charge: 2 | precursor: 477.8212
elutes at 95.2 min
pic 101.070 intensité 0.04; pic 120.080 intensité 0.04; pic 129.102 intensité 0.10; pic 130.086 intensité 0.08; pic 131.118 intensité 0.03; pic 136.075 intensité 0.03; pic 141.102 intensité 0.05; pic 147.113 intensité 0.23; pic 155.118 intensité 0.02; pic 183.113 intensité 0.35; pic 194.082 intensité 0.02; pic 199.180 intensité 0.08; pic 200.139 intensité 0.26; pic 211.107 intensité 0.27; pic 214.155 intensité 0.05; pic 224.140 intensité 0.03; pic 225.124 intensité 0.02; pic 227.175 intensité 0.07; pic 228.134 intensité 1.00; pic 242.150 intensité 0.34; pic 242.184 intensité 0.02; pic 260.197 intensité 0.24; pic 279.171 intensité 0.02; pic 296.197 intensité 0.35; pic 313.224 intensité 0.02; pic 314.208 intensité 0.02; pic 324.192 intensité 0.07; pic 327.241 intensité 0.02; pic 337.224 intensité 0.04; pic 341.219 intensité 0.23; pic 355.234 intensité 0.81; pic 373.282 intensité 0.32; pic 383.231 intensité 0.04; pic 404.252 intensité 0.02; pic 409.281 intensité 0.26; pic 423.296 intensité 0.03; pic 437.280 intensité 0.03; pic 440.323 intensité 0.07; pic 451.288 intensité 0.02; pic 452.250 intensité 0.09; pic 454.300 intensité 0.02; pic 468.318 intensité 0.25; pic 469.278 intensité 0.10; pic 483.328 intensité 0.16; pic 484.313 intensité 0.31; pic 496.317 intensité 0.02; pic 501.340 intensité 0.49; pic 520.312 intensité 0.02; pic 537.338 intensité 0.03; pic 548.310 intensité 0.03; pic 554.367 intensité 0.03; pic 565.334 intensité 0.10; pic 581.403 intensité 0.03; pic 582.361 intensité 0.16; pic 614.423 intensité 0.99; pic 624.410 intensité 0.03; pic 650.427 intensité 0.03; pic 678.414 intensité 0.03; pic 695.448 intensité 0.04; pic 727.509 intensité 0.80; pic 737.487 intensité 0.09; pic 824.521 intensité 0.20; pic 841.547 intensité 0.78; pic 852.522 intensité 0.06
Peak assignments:
Q immonium 101.070
y1-H2O+ 129.102
y1-NH3+ 130.086
y1+ 147.113
int(IL-CO) 199.180
a2+ 200.139
b2-NH3+ 211.107
int(LQ-CO) 214.155
int(IL) 227.175
b2+ 228.134
int(LQ) 242.150
y2-H2O+ 242.184
y2+ 260.197
a3+ 313.224
b3-NH3+ 324.192
b3+ 341.219
int(ILQ) 355.234
y3+ 373.282
b4-NH3+ 437.280
b4+ 454.300
int(ILQL) 468.318
int(NILQ) 469.278
y4-H2O+ 483.328
y4-NH3+ 484.313
y4+ 501.340
a5+ 554.367
b5-NH3+ 565.334
b5+ 582.361
y5+ 614.423
b6-NH3+ 678.414
b6+ 695.448
y6+ 727.509
y7-NH3+ 824.521
y7+ 841.547
Top hit: LNILQLIK
Match confidence: 99%
Modifications: none
Calculated monoisotopic mass: 953.6274 Da
Backbone bonds with an ion: 7 of 7
Observed mass: 953.628 Da

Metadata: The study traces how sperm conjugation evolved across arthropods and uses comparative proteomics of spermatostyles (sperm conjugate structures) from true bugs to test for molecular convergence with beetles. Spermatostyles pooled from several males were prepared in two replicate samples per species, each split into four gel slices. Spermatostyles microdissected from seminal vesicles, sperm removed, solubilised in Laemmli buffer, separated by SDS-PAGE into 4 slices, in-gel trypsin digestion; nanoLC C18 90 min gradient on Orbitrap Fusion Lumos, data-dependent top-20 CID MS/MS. Recorded for this sample: organism: Lepyronia quadrangularis; material: spermatostyles (pooled from several males); extract: SDS-PAGE gel slice, in-gel tryptic digest; fraction: gel slice 3. Peptides were generated by digestion with trypsin. Measurements were performed with Orbitrap Fusion Lumos as the instrument.